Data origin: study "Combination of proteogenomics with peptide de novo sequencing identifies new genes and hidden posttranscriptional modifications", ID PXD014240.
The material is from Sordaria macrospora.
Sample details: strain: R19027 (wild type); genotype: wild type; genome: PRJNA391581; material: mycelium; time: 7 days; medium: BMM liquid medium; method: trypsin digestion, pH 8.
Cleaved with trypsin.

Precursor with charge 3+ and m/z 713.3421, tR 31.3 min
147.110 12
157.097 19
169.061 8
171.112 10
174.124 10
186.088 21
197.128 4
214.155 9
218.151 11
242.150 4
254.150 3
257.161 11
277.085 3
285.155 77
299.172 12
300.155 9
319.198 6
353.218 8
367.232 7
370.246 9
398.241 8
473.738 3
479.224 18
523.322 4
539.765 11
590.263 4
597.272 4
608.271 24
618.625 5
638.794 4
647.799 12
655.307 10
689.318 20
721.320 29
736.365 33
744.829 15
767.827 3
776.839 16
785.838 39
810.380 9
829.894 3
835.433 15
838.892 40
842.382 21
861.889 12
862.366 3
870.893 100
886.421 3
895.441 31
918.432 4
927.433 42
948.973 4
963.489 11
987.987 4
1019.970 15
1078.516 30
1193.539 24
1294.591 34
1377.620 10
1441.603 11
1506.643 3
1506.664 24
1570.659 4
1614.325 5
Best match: VGQLGLEM[+15.9949]TDDQVKEC[+57.0215]TAK (99%)
Mass error: +0.6 ppm
Explained intensity: 86%
Protein: homocitrate synthase (SMACR_00737, A0A8S8ZY16)
Position in protein: 367-385
Species: Sordaria macrospora
Order not fixed by the main ion series: none
Fragment ions:
147.110 12 y1
157.097 19 b2
169.061 8 n/a
171.112 10 internal LG
174.124 10 n/a
186.088 21 internal GQ
197.128 4 n/a
214.155 9 internal QL-CO
218.151 11 y2
242.150 4 internal QL
254.150 3 n/a
257.161 11 a3
277.085 3 internal EM[+15.9949]
285.155 77 b3
299.172 12 internal GQL
300.155 9 internal GLE
319.198 6 y3
353.218 8 n/a
367.232 7 n/a
370.246 9 a4
398.241 8 b4
473.738 3 y8-NH3^2
479.224 18 y4
523.322 4 n/a
539.765 11 y9^2
590.263 4 y5-H2O
597.272 4 y10^2
608.271 24 y5
618.625 5 y16^3
638.794 4 y11-H2O^2
647.799 12 y11^2
655.307 10 n/a
689.318 20 y12-CH4SO^2
721.320 29 y12^2
736.365 33 y6
744.829 15 n/a
767.827 3 n/a
776.839 16 y13-H2O^2
785.838 39 y13^2
810.380 9 y14-CH4SO^2
829.894 3 n/a
835.433 15 y7
838.892 40 y15-CH4SO^2
842.382 21 y14^2
861.889 12 y15-H2O^2
862.366 3 y15-NH3^2
870.893 100 y15^2
886.421 3 n/a
895.441 31 n/a
918.432 4 y16-H2O^2
927.433 42 y16^2
948.973 4 n/a
963.489 11 y8
987.987 4 n/a
1019.970 15 y18^2
1078.516 30 y9
1193.539 24 y10
1294.591 34 y11
1377.620 10 n/a
1441.603 11 y12
1506.643 3 n/a
1506.664 24 y13-CH4SO
1570.659 4 y13
1614.325 5 n/a